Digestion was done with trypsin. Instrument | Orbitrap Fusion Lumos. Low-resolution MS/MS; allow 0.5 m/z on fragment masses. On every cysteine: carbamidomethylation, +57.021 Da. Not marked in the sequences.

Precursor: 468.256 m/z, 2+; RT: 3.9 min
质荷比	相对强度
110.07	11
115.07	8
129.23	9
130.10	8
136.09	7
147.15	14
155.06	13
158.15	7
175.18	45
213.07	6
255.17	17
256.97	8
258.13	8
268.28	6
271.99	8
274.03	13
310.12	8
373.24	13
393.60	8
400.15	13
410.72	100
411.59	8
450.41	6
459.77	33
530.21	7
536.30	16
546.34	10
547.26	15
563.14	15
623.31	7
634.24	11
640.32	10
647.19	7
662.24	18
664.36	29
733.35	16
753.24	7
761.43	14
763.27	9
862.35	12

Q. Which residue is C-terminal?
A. Arginine (R).

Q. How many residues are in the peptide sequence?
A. 7 residues in total.

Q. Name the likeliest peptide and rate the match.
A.
#1 DRQYVVR: 0.99

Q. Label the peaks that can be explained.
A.
y1: 175.18
y2: 274.03
y3: 373.24
y4: 536.30
y5: 664.36
y6 2+: 410.72
b2: 271.99
b3: 400.15
b4: 563.14
b5: 662.24
b6: 761.43
y1-NH3: 158.15
y5-NH3: 647.19
b2-NH3: 255.17
b4-NH3: 546.34
a6: 733.35
imm. Y: 136.09

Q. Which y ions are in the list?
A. y1, y2, y3, y4, y5 and y6.

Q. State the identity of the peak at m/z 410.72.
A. Ion: y6 2+. m/z: 410.72. Corresponds to the last 6 residues (RQYVVR), charge 2+.